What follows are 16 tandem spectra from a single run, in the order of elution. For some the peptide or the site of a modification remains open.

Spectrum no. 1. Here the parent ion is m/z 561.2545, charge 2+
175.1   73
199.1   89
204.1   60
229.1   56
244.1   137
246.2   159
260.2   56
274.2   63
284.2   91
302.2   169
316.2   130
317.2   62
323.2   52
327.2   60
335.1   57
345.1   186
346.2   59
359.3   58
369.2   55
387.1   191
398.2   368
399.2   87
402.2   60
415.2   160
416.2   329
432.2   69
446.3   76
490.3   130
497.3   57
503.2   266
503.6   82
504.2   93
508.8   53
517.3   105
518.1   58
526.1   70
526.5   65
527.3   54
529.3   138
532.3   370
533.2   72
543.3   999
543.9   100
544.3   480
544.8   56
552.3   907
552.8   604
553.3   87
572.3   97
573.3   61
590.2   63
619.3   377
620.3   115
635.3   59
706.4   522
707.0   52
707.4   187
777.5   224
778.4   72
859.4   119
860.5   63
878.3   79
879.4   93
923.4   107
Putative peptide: [Formyl]-SGATASSPSSGGK
Reliability: 85%
Mods: formylation on the N-terminus
Formula: C43H72N14O21
Monoisotopic mass: 1120.4996 Da
Precursor error: -4.6 ppm
Precursor neutral mass: 1120.494 Da
Assignments:
mz,ion
204.1,y2
532.3,y6
619.3,y7
706.4,y8
777.5,y9
244.1,b3
345.1,b4
416.2,b5
503.2,b6
590.2,b7
327.2,b4-H2O
398.2,b5-H2O
572.3,b7-H2O
552.3,prec-H2O++
399.2,b5-H2O 13C
533.2,y6 13C
620.3,y7 13C
778.4,y9 13C

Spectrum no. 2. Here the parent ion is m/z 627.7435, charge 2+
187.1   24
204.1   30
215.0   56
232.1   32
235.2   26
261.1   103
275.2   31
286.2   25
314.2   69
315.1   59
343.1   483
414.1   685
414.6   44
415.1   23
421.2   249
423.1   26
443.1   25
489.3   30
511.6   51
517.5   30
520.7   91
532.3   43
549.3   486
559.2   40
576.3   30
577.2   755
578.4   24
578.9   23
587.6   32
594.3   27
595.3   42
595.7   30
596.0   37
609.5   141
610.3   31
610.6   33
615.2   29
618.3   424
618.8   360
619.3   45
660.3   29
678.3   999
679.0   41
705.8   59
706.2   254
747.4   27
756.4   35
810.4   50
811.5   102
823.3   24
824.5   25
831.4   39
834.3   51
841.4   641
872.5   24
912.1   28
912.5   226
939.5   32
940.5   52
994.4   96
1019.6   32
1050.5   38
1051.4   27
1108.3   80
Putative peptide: C[Pyro-carbamidomethyl]AQAYEQC[Carbamidomethyl]GGK
Reliability: 70%
Precursor neutral mass: 1253.472 Da
Assignments:
mz,ion
204.1,y2
261.1,y3
421.2,y4
549.3,y5
275.2,y5++
678.3,y6
841.4,y7
912.5,y8
520.7,y9++
215.0,b2
343.1,b3
414.1,b4
577.2,b5
706.2,b6
834.3,b7
994.4,b8
1108.3,b10
532.3,y5-NH3
660.3,y6-H2O
823.3,y7-H2O
559.2,b5-H2O
618.3,prec-H2O++

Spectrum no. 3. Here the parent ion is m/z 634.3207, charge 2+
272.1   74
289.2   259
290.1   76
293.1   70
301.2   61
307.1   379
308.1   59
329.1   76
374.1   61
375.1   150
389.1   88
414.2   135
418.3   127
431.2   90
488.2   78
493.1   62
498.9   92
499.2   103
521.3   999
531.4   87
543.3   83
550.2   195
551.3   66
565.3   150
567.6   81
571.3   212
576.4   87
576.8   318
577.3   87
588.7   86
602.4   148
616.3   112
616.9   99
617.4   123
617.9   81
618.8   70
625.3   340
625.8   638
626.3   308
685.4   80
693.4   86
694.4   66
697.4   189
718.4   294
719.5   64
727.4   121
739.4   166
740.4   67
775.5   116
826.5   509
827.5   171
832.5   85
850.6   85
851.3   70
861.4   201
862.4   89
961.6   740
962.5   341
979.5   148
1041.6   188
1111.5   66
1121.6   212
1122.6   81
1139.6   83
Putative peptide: N[Deamidated]GVGISHALENR
Reliability: 95%
Mods: deamidation on N1
Formula: C52H86N18O19
Monoisotopic mass: 1266.6317 Da
Precursor error: -3.8 ppm
Precursor neutral mass: 1266.627 Da
Assignments:
mz,ion
289.2,y2
418.3,y3
531.4,y4
602.4,y5
739.4,y6
826.5,y7
498.9,y9++
576.8,y11++
329.1,b4
850.6,b9
979.5,b10
832.5,b9-H2O
961.6,b10-H2O
301.2,a4
625.8,prec-H2O++
740.4,y6 13C
827.5,y7 13C
962.5,b10-H2O 13C

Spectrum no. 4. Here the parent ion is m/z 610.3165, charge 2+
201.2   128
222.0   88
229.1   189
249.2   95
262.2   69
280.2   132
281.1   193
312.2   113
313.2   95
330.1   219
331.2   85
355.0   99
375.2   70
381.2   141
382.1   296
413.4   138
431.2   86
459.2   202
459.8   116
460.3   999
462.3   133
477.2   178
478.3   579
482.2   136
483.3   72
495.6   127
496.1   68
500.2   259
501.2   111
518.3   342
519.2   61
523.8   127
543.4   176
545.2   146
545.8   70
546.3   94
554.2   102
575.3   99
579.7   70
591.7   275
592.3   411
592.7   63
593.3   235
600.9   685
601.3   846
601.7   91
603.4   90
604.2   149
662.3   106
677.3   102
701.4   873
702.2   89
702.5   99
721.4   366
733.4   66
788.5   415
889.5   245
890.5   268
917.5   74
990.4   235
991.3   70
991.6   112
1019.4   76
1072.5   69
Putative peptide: DLTTSPAASLSR with an M+1 precursor
Reliability: 99%
Mods: none
Formula: C50H87N15O20
Monoisotopic mass: 1217.6252 Da
Precursor neutral mass: 1218.618 Da (M+1 peak)
Assignments:
mz,ion
262.2,y2
375.2,y3
462.3,y4
701.4,y7
788.5,y8
889.5,y9
990.4,y10
496.1,y10++
229.1,b2
330.1,b3
431.2,b4
518.3,b5
312.2,b3-H2O
500.2,b5-H2O
201.2,a2
601.3,prec-H2O++
501.2,b5-H2O 13C
519.2,b5 13C
991.3,y10 13C

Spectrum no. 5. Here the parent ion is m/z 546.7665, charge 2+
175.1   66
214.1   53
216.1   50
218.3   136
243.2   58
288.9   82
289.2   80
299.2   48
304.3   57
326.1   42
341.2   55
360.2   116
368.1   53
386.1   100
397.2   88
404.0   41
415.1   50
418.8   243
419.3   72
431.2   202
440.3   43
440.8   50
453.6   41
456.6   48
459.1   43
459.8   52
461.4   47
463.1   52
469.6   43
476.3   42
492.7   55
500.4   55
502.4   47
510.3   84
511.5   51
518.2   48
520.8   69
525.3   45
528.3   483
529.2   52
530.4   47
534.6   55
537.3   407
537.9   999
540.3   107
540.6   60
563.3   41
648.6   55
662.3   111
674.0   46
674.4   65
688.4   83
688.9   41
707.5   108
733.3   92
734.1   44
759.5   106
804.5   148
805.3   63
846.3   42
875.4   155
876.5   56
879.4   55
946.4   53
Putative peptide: [Formyl]-QGGDYIAAAAK
Reliability: 90%
Mods: formylation on the N-terminus
Formula: C47H73N13O17
Monoisotopic mass: 1091.5247 Da
Precursor error: -5.8 ppm
Precursor neutral mass: 1091.518 Da
Assignments:
mz,ion
218.3,y2
289.2,y3
360.2,y4
431.2,y5
216.1,y5++
707.5,y7
879.4,y9
214.1,b2
386.1,b4
662.3,b6
733.3,b7
875.4,b9
946.4,b10
368.1,b4-H2O
243.2,a3
804.5,y8-H2O or b8
537.9,prec-H2O++
734.1,b7 13C
876.5,b9 13C

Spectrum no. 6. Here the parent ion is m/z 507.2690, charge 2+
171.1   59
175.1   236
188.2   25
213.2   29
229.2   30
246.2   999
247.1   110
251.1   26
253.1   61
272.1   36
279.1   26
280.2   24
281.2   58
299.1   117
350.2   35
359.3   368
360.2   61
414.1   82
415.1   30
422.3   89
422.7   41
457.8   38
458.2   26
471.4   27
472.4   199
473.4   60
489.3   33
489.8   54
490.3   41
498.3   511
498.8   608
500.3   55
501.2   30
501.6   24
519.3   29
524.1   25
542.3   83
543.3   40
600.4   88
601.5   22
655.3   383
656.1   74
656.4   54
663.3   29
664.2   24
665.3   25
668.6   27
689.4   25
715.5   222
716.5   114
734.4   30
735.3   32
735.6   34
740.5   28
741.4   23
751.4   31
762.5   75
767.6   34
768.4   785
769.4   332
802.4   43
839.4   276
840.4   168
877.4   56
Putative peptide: [Formyl]-AAQDQLLAR
Reliability: 90%
Mods: formylation on the N-terminus
Formula: C42H72N14O15
Monoisotopic mass: 1012.5302 Da
Precursor error: -6.6 ppm
Precursor neutral mass: 1012.523 Da
Assignments:
mz,ion
175.1,y1
246.2,y2
359.3,y3
472.4,y4
600.4,y5
715.5,y6
422.3,y7++
171.1,b2
299.1,b3
414.1,b4
542.3,b5
655.3,b6
768.4,b7
839.4,b8
229.2,y2-NH3
281.2,b3-H2O
524.1,b5-H2O
751.4,b7-NH3
498.3,prec-H2O++
360.2,y3 13C
415.1,b4 13C
473.4,y4 13C
543.3,b5 13C
601.5,y5 13C
656.1,b6 13C
716.5,y6 13C
769.4,b7 13C
840.4,b8 13C

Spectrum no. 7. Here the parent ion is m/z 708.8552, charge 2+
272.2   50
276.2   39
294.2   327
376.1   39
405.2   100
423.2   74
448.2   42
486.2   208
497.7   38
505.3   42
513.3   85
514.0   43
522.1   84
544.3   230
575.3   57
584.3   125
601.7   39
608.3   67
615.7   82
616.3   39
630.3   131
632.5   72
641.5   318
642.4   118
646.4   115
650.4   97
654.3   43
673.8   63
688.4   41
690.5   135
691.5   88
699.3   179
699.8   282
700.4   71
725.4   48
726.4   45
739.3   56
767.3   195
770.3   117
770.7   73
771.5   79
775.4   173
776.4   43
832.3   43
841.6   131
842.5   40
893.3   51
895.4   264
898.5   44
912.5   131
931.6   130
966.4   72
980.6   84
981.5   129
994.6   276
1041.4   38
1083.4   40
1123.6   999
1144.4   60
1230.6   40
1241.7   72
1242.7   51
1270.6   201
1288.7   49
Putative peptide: IDFQ[Deamidated]AAEGPQAIR
Reliability: 90%
Could also be: IDFQAAEGPQAIR with an M+1 precursor - 5%
The 1 Da shift has two readings: isotope or deamidation.
Mods: deamidation on Q4
Formula: C62H97N17O21
Monoisotopic mass: 1415.7045 Da
Precursor error: -6.1 ppm
Precursor neutral mass: 1415.696 Da
Assignments for the first candidate:
mz,ion
584.3,y5
641.5,y6
770.3,y7
841.6,y8
912.5,y9
376.1,b3
505.3,b4
895.4,y9-NH3
630.3,b6-NH3
699.8,prec-H2O++
642.4,y6 13C
842.5,y8 13C

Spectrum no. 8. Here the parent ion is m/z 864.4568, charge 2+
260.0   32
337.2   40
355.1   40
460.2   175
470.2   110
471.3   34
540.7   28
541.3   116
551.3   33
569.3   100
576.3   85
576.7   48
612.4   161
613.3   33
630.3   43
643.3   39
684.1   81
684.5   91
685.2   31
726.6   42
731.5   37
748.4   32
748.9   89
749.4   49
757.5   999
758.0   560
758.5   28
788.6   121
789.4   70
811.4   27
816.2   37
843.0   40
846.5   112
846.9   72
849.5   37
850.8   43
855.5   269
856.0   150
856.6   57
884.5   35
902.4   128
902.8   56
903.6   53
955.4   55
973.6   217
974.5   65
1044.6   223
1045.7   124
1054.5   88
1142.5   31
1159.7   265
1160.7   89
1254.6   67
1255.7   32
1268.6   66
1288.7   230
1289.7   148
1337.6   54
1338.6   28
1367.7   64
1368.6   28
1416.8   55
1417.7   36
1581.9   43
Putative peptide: [Formyl]-SVPKEDAANGTAVSLIK
Reliability: 85%
Mods: formylation on the N-terminus
Formula: C74H126N20O27
Monoisotopic mass: 1726.9101 Da
Precursor error: -6.4 ppm
Precursor neutral mass: 1726.899 Da
Assignments:
mz,ion
460.2,y4
731.5,y7
788.6,y8
902.4,y9
973.6,y10
1044.6,y11
1159.7,y12
1288.7,y13
1416.8,y14
757.5,y15++
569.3,b5
684.5,b6
1268.6,b13
1581.9,b16
612.4,y6-H2O
884.5,y9-H2O
748.4,y15-H2O++
551.3,b5-H2O
1337.6,b14-H2O
541.3,a5
855.5,prec-H2O++
789.4,y8 13C
974.5,y10 13C
1045.7,y11 13C
1160.7,y12 13C
1289.7,y13 13C
1417.7,y14 13C

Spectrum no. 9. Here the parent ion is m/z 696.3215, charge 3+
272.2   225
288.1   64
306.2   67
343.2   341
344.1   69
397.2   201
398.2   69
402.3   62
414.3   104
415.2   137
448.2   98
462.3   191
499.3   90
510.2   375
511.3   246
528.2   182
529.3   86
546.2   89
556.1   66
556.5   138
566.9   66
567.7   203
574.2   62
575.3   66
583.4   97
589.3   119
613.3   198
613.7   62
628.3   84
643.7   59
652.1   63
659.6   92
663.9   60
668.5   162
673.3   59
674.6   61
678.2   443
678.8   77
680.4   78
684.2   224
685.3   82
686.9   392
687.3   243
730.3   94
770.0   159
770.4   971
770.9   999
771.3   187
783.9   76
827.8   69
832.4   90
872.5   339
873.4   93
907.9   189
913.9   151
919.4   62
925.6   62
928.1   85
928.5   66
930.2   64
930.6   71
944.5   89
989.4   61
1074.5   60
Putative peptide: ASAATAAEAEAEAEEGAGGVAPR with an M+1 precursor
Reliability: 90%
Mods: none
Formula: C84H136N26O36
Monoisotopic mass: 2084.9611 Da
Precursor neutral mass: 2085.943 Da (M+1 peak)
Assignments:
mz,ion
272.2,y2
343.2,y3
499.3,y5
556.5,y6
684.2,y8
402.3,b5
673.3,b8
944.5,b11
730.3,b16++
872.5,b20++
907.9,b21++
528.2,b12-H2O++
628.3,b14-H2O++
685.3,y8 13C

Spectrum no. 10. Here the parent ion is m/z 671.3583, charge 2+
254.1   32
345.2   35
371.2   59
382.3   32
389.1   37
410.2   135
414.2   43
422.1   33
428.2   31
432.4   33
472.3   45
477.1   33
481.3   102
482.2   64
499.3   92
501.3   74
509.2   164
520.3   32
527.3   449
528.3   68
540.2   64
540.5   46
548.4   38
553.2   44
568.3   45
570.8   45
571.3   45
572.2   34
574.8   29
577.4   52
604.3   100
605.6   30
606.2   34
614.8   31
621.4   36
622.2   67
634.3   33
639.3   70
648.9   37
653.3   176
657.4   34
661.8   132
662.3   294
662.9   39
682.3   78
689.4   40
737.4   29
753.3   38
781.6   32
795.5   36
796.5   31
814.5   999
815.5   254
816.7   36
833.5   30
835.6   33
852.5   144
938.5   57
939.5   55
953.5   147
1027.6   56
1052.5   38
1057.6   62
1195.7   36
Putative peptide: EALGGVPIGDSGLR with an M+1 precursor
Reliability: 98%
Mods: none
Formula: C57H97N17O20
Monoisotopic mass: 1339.7096 Da
Precursor neutral mass: 1340.702 Da (M+1 peak)
Assignments:
mz,ion
345.2,y3
432.4,y4
604.3,y6
814.5,y8
1027.6,y11
371.2,b4
428.2,b5
527.3,b6
737.4,b8
414.2,y4-H2O
953.5,y10-NH3
410.2,b5-H2O
509.2,b6-H2O
499.3,a6
661.8,prec-H2O++
528.3,b6 13C
815.5,y8 13C

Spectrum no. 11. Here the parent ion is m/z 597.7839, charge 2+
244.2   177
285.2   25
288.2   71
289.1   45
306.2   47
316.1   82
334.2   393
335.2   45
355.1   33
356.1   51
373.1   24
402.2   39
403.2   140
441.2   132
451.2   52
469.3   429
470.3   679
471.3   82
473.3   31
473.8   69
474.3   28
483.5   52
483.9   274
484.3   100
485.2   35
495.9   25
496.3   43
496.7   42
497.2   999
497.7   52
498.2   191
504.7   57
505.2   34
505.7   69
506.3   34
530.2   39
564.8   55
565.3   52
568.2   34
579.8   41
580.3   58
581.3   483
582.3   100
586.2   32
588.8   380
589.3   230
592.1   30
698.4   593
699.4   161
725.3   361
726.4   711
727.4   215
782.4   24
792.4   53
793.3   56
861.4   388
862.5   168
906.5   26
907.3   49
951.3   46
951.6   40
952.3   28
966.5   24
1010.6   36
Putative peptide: [Formyl]-GTFYVEPEPK
Reliability: 90%
Mods: formylation on the N-terminus
Formula: C56H79N11O18
Monoisotopic mass: 1193.5605 Da
Precursor error: -6.0 ppm
Precursor neutral mass: 1193.553 Da
Assignments:
mz,ion
244.2,y2
373.1,y3
470.3,y4
698.4,y6
861.4,y7
334.2,b3
497.2,b4
725.3,b6
355.1,y3-H2O
356.1,y3-NH3
316.1,b3-H2O
306.2,a3
568.2,a5
588.8,prec-H2O++
471.3,y4 13C
699.4,y6 13C
862.5,y7 13C

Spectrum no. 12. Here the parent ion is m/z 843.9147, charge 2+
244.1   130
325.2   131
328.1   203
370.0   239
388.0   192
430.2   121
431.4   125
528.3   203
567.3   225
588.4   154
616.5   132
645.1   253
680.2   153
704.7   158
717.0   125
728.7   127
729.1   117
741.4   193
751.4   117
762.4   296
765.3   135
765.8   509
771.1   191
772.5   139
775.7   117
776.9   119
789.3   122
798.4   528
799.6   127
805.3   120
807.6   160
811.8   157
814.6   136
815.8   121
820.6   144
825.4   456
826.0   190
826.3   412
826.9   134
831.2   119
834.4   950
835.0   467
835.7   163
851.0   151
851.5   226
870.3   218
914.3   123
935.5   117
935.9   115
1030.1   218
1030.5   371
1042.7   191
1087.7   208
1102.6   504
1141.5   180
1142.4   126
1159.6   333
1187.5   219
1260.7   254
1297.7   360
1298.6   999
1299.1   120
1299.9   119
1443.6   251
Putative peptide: [Formyl]-AVEVTGPDGAYVQGAPK
Reliability: 35%
Precursor neutral mass: 1685.815 Da
Assignments:
mz,ion
244.1,y2
762.4,y7
1102.6,y11
1159.6,y12
1260.7,y13
328.1,b3
528.3,b5
1187.5,b12
1443.6,b15
1141.5,y12-H2O
567.3,b6-H2O
1297.7,b13-H2O
1298.6,b13-NH3
835.0,prec-H2O++
1142.4,y12-H2O 13C

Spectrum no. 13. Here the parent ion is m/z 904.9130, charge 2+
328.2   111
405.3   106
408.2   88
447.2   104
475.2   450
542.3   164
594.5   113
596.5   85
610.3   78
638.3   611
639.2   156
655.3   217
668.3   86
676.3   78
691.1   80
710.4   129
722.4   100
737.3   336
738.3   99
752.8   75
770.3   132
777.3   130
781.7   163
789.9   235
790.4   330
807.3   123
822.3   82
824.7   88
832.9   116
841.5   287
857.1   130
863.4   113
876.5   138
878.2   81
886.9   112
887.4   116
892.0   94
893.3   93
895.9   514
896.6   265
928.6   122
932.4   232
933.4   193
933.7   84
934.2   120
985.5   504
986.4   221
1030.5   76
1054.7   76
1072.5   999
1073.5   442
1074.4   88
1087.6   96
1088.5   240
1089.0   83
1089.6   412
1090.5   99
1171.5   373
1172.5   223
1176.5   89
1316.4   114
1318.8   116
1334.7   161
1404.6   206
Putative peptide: [Formyl]-AMPFYVSGSADLHGSNK
Reliability: 90%
Mods: formylation on the N-terminus
Formula: C79H117N21O26S
Monoisotopic mass: 1807.8199 Da
Precursor error: -4.7 ppm
Precursor neutral mass: 1807.811 Da
Assignments:
mz,ion
405.3,y4
542.3,y5
655.3,y6
770.3,y7
841.5,y8
928.6,y9
985.5,y10
1072.5,y11
1171.5,y12
1334.7,y13
790.4,y15++
328.2,b3
475.2,b4
638.3,b5
737.3,b6
1404.6,b13
1054.7,y11-H2O
863.4,b8-H2O
447.2,a4
610.3,a5
895.9,prec-H2O++
639.2,b5 13C
738.3,b6 13C
986.4,y10 13C
1073.5,y11 13C
1172.5,y12 13C

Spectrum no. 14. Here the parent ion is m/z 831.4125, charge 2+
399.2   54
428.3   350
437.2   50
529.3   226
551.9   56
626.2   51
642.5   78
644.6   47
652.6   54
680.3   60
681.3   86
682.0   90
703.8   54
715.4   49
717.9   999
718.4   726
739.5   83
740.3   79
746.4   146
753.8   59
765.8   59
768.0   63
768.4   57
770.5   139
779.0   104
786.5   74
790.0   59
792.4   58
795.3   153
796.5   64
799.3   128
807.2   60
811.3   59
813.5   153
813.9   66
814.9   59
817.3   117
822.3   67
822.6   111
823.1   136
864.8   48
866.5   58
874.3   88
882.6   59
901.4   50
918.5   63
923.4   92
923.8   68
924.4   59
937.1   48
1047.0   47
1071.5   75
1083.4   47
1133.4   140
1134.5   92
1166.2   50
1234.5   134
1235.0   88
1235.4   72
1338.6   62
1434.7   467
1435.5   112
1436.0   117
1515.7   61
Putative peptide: not identified
Precursor neutral mass: 1660.810 Da

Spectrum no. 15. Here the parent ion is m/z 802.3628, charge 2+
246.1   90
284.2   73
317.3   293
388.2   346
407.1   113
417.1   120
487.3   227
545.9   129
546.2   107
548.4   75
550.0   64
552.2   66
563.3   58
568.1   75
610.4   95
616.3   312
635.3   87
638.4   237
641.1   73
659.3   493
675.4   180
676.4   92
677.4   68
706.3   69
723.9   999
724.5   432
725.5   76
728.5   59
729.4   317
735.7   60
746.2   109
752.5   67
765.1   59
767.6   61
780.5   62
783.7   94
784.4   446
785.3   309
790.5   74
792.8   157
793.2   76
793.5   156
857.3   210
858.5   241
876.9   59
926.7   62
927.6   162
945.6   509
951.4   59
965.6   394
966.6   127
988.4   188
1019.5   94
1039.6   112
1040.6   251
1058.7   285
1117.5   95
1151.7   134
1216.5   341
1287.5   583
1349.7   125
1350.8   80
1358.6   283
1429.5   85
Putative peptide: C[Pyro-carbamidomethyl]SEGELSELEVAAAR
Reliability: 70%
Precursor neutral mass: 1602.711 Da
Assignments:
mz,ion
246.1,y2
317.3,y3
388.2,y4
487.3,y5
616.3,y6
729.4,y7
858.5,y8
945.6,y9
1058.7,y10
417.1,b4
546.2,b5
659.3,b6
746.2,b7
988.4,b9
1117.5,b10
1216.5,b11
1287.5,b12
1358.6,b13
1429.5,b14
927.6,y9-H2O
1040.6,y10-H2O
641.1,b6-H2O
857.3,b8-H2O
793.5,prec-H2O++

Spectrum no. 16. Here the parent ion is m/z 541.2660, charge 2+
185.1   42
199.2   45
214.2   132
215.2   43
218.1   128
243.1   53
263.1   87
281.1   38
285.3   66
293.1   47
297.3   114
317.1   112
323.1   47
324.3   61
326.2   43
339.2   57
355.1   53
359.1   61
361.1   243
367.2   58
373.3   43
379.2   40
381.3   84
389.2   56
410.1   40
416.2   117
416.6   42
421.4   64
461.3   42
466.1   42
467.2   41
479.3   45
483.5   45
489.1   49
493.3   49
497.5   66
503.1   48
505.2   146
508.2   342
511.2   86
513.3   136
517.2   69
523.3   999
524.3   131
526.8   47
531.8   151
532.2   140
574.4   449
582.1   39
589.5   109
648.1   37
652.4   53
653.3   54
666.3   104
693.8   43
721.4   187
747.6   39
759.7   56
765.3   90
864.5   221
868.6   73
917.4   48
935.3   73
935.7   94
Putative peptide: [Formyl]-GQFFGTVVAQ
Reliability: 85%
Mods: formylation on the N-terminus
Formula: C50H72N12O15
Monoisotopic mass: 1080.5240 Da
Precursor error: -6.1 ppm
Precursor neutral mass: 1080.517 Da
Assignments:
mz,ion
218.1,y2
317.1,y3
416.2,y4
517.2,y5
574.4,y6
721.4,y7
868.6,y8
214.2,b2
361.1,b3
508.2,b4
666.3,b6
765.3,b7
864.5,b8
935.7,b9
917.4,b9-H2O
532.2,prec-H2O++

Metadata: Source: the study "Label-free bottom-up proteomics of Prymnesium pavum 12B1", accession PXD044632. Sample source (organism): Prymnesium parvum. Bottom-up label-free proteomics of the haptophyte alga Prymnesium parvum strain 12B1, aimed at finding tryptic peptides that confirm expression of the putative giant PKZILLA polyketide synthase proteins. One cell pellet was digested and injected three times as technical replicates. For digestion, trypsin was used. The instrument was Orbitrap Fusion, and the fragmentation method was CID. Fragment m/z values are accurate only to about 0.5.